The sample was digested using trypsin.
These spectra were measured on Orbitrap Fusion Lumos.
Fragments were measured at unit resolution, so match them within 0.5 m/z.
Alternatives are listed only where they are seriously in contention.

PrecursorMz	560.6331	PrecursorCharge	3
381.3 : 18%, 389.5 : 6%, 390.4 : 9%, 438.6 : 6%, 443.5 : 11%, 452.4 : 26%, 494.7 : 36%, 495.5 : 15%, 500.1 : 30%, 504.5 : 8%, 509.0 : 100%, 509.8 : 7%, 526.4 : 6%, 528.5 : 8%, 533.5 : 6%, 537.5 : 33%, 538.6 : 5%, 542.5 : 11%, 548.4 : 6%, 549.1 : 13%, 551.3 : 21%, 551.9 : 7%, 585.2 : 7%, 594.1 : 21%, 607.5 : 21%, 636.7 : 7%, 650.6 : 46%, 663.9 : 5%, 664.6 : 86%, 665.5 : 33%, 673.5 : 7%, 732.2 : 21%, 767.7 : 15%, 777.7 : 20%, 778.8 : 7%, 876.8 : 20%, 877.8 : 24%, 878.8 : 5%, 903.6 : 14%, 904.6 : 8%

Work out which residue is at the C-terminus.
K (lysine).

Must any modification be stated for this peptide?
Yes, the peptide is modified: oxidation on M3.

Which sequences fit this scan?
AHM(ox)GIFTELGILYAK
Confidence: near certain, 99%

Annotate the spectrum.
381.3 y3, 494.7 y4, 607.5 y5, 664.6 y6, 777.7 y7, 389.5 y7^2, 504.5 y9^2, 526.4 b5, 673.5 b6, 903.6 b8, 452.4 b8^2, 509.0 b9^2, 537.5 b10^2, 594.1 b11^2, 650.6 b12^2, 732.2 b13^2, 767.7 b14^2, 443.5 b8-H2O^2, 500.1 b9-H2O^2, 528.5 b10-H2O^2, 495.5 y4 iso1, 665.5 y6 iso1, 778.8 y7 iso1, 904.6 b8 iso1

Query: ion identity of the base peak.
For m/z 509.0, the assignment is b9^2: the first 9 residues (AHMGIFTEL), charge 2+.

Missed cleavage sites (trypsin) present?
The peptide contains none.